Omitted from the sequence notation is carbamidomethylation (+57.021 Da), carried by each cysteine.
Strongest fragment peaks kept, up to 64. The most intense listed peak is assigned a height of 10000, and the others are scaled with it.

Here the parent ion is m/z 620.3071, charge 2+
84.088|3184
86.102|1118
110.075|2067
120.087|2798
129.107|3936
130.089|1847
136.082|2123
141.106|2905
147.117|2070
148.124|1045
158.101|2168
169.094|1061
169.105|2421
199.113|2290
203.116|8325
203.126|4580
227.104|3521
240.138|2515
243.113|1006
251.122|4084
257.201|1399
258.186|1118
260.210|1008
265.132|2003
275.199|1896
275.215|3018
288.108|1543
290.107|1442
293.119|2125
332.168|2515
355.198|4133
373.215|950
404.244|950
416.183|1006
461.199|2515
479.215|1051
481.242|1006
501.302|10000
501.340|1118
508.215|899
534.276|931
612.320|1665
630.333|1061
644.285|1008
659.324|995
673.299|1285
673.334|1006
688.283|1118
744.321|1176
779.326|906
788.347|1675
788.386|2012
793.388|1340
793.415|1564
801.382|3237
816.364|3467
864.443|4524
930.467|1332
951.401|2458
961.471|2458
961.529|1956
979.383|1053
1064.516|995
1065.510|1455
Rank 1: FMPAYEPEKK
Reliability: 99%
Modifications: none
Formula: C58H86N12O16S
Calculated mass: 1238.6005 Da
Mass error: -0.7 ppm
Backbone bonds with an ion: 5 of 9
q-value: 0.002
Source protein: Fumarate reductase flavoprotein subunit (frdA, O06913)
Position in protein: 287-296
Species: Helicobacter pylori
Neutral mass: 1238.600 Da
Order not shown by the fragments: F1-P3, E8-K10
Peak assignments: 404.244 = y(3), 501.302 = y(4), 630.333 = y(5), 793.415 = y(6), 864.443 = y(7), 251.122 = a(2)

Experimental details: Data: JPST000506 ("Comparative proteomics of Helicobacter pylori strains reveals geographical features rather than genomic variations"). Recorded for this sample: organism: Helicobacter pylori. For digestion, trypsin was used.